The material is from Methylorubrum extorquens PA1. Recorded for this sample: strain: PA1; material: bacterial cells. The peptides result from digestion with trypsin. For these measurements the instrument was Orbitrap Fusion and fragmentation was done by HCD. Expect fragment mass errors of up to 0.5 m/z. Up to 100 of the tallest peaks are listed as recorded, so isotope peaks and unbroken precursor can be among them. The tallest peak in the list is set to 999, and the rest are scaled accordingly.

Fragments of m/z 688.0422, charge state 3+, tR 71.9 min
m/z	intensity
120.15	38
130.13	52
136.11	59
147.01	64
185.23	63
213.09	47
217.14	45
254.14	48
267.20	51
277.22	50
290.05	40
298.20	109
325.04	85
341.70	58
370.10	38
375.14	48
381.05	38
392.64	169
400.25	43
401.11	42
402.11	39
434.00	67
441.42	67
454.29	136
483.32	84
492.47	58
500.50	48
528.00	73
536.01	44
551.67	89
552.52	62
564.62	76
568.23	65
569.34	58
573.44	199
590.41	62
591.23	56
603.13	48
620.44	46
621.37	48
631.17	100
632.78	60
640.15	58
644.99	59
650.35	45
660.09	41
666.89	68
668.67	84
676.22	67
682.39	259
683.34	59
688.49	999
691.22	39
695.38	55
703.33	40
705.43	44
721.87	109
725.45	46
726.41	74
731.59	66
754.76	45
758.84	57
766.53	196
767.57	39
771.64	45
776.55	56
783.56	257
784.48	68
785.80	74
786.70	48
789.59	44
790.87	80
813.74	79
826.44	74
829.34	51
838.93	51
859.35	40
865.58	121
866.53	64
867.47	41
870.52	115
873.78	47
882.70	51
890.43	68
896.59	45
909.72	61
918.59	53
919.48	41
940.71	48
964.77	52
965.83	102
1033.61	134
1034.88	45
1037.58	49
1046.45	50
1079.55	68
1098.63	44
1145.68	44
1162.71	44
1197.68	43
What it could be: none found
Observed mass: 2061.105 Da